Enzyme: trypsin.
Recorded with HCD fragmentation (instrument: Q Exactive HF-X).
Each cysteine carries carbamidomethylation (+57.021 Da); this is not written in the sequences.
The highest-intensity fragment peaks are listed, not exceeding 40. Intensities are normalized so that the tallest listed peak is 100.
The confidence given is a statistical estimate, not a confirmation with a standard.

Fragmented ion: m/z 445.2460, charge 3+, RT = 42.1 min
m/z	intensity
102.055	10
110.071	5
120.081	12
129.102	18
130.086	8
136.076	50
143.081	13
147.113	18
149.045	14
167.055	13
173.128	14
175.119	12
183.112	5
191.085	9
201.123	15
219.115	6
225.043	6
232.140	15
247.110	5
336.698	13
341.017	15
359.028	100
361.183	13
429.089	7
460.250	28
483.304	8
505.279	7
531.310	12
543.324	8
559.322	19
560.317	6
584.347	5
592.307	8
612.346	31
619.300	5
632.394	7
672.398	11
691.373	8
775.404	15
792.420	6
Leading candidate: RVLNEYVVEGR [secure]
Molecular formula: C58H96N18O18
Calculated monoisotopic mass: 1332.7150 Da
Residues whose order the peaks leave open: R1-N4
Fragment matches:
y1: 175.119
y2: 232.140
y3: 361.183
y4: 460.250
y5: 559.322
b4: 483.304
b5: 612.346
b6: 775.404
b2-NH3²⁺: 120.081
a5: 584.347
imm. E: 102.055
imm. Y: 136.076